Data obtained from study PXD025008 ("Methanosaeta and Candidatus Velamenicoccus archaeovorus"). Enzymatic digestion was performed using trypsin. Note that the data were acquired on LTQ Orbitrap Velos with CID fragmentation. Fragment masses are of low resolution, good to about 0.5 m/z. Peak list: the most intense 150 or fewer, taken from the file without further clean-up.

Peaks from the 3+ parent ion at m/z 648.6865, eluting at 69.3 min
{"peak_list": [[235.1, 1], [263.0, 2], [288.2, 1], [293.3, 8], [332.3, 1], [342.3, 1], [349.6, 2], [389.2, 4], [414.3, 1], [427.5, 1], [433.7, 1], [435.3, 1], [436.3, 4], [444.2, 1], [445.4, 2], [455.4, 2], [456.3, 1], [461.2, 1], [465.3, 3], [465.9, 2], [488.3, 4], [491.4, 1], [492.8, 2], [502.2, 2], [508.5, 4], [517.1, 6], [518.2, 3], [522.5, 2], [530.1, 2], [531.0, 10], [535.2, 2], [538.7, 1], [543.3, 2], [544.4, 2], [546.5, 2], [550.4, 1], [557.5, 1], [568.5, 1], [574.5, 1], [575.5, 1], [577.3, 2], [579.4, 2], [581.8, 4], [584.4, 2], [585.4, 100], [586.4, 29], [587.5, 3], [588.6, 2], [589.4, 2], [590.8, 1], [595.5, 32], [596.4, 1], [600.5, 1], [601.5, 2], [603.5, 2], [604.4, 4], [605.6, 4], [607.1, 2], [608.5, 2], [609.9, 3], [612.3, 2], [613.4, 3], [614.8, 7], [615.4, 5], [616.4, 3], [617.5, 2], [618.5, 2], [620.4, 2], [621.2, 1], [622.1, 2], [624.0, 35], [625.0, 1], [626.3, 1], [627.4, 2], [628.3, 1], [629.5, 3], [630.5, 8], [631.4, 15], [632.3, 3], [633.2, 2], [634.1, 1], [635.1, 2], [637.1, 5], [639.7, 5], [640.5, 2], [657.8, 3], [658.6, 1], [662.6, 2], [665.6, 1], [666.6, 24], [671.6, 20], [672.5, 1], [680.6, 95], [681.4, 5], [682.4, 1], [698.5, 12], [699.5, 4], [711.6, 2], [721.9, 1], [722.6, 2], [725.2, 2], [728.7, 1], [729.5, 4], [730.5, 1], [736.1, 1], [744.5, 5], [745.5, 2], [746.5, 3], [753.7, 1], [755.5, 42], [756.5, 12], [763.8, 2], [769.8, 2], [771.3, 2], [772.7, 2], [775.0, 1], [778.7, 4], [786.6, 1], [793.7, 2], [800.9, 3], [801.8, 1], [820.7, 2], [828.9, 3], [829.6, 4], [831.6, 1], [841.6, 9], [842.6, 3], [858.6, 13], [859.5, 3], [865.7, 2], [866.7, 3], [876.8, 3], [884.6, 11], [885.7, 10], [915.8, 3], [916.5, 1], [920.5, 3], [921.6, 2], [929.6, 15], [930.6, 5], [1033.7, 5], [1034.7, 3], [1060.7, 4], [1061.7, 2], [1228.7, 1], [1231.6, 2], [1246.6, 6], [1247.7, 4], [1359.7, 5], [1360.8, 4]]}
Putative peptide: SDIKATLEAMEGLPVTIR
Confidence: confident
Mods: none; Theoretical neutral mass: 1943.0398 Da; Error: -1.1 ppm; Share of listed intensity explained: 62%; Bond coverage: 9 of 17; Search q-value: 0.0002
Ions assigned: [(585.4, "y5"), (680.6, "b13++"), (755.5, "y7"), (624.0, "b12++"), (595.5, "b11++"), (586.4, "y5 iso1"), (671.6, "b13-H2O++"), (929.6, "b9"), (858.6, "b8"), (756.5, "y7 iso1"), (698.5, "y6"), (884.6, "y8"), (531.0, "b10++"), (841.6, "b8-NH3"), (293.3, "y5++"), (1246.6, "b12"), (1359.7, "b13"), (930.6, "b9 iso1"), (729.5, "b7"), (778.7, "b15++"), (1247.7, "b12 iso1"), (1060.7, "b10"), (508.5, "y9++"), (699.5, "y6 iso1"), (488.3, "y4"), (1360.8, "b13 iso1"), (859.5, "b8 iso1"), (842.6, "b8-NH3 iso1"), (465.3, "b9++"), (1061.7, "b10 iso1"), (730.5, "b7 iso1")]